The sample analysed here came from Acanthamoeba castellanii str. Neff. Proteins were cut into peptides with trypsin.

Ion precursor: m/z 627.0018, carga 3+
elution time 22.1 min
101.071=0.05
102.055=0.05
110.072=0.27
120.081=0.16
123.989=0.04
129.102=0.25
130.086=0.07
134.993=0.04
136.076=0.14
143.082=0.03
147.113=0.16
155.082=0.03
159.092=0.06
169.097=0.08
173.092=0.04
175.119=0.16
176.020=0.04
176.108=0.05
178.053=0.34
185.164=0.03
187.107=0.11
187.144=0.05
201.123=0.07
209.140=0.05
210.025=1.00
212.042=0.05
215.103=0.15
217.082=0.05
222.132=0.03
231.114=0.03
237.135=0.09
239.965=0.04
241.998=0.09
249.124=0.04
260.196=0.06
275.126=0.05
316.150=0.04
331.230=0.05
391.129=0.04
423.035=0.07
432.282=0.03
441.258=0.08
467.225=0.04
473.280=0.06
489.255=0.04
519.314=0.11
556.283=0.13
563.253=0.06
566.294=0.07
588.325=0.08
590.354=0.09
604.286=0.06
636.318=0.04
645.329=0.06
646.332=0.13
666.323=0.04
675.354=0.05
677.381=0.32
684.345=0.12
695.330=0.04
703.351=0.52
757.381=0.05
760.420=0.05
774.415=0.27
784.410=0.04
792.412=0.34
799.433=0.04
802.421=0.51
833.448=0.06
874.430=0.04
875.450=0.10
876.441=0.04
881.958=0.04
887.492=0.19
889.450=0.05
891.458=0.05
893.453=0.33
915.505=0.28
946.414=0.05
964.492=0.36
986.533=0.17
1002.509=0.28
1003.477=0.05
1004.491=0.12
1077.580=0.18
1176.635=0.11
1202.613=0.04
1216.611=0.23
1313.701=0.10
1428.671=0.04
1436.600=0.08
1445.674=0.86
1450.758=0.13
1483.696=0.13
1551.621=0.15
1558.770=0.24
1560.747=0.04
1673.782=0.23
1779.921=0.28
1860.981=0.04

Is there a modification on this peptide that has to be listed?
No, there is none to report.

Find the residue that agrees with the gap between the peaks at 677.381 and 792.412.
The residue mass of aspartate (D) is 115.027, which matches the gap of 115.031.

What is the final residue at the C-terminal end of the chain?
The residue is lysine (K).

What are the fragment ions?
147.113  y1 +K
260.196  y2 +L
331.230  y3 +A
432.282  y4 +T
519.314  y5 +S
590.354  y6 +A
677.381  y7 +S
792.412  y8 +D
893.453  y9 +T
964.492  y10 +A
1077.580  y11 +L
1176.635  y12 +V
1313.701  y13 +H
1450.758  y14 +H
1779.921  y17 +DTI
215.103  b2 +VD
316.150  b3 +T
566.294  b5 +IH
703.351  b6 +H
802.421  b7 +V
915.505  b8 +L
986.533  b9 +A
1202.613  b11 +TD
645.329  b12²⁺ +S
129.102  y1-H2O
130.086  y1-NH3
875.450  y9-H2O
876.441  y9-NH3
881.958  y17-NH3²⁺
784.410  b7-H2O
636.318  b12-H2O²⁺
187.107  a2
675.354  a6
155.082  internal AT-H2O
173.092  internal AT
209.140  internal HV-CO
217.082  internal DT
237.135  internal HV
275.126  internal HH
467.225  internal DTIH
489.255  internal TIHH
110.072  imm H

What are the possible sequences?
1) VDTIHHVLATDSASTALK	99%

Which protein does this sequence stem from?
CBS domain containing protein (ACA1_067770, L8HEJ6), residues 15 to 32.

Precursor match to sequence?
Theory gives m/z 627.0022; the error is then -0.6 ppm.

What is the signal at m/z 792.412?
You are looking at y8 at m/z 792.412, which corresponds to the last 8 residues (DSASTALK), charge 1+.